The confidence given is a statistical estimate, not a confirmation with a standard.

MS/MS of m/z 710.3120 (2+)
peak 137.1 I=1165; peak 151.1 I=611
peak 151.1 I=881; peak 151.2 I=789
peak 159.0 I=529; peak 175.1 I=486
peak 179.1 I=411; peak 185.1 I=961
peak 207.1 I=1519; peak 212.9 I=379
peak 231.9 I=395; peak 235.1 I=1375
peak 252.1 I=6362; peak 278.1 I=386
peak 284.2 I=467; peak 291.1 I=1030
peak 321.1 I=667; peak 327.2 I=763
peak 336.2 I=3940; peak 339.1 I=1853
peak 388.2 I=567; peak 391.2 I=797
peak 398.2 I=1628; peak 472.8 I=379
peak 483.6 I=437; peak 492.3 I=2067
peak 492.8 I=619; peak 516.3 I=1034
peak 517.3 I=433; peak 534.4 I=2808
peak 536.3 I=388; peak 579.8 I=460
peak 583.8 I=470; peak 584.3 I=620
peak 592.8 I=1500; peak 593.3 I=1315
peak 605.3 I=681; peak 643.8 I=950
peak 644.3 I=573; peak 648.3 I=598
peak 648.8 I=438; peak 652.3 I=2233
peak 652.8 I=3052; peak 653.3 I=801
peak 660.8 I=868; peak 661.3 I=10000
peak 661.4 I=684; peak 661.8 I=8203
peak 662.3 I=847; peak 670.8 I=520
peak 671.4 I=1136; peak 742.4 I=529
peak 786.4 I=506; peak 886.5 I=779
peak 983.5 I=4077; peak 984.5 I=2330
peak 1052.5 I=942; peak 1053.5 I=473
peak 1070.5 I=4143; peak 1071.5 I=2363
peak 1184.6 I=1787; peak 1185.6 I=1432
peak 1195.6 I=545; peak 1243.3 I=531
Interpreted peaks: precursor-H3PO4++ 661.3 | b2 252.1 | y10-H3PO4 1070.5 | y9-H3PO4 983.5 | y10-H3PO4 iso1 1071.5 | y4-H3PO4 492.3 | b3 339.1 | y11-H3PO4 1184.6 | y11-H3PO4++ 592.8 | y11-H3PO4 iso1 1185.6 | b2-NH3 235.1 | y1 185.1 | y3-H3PO4 391.2 | y8-H3PO4 886.5 | y5-H3PO4 605.3 | b3-H2O 321.1 | y6-H3PO4 742.4
First choice: HNSPSGHLTHS(+79.97)R(+10.01), 80%; HNSPSGHLT(+79.97)HSR(+10.01), 15%
The site of the modification is ambiguous.

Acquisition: The biological material was derived from Homo sapiens. Instrument | Orbitrap Fusion. Fragment m/z values are accurate only to about 0.5.